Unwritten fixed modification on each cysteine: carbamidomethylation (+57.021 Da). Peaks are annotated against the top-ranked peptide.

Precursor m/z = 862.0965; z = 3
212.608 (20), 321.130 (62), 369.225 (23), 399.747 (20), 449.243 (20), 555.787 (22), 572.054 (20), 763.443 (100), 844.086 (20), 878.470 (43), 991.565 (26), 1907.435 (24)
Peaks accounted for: 369.225 = y3 +PPR | 763.443 = y7 | 878.470 = y8 +D | 991.565 = y9 +I
Suggested sequence: DSSPTPCVYAMTGIIIDPVPTPPR (prob. 60%)
Measured neutral mass: 2583.268 Da

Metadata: Organism(s): Flavobacterium johnsoniae. Sample details: strain: CJ1827 (streptomycin-resistant derivative of ATCC 17061); material: cell lysate; medium: Casitone Yeast Extract (CYE); extract: anti-GFP co-immunoprecipitation after DSSO cross-linking. Cleavage enzyme: trypsin. Data acquired on Q Exactive Plus. Fragments with a clear isotope pattern were recalculated as singly charged ions.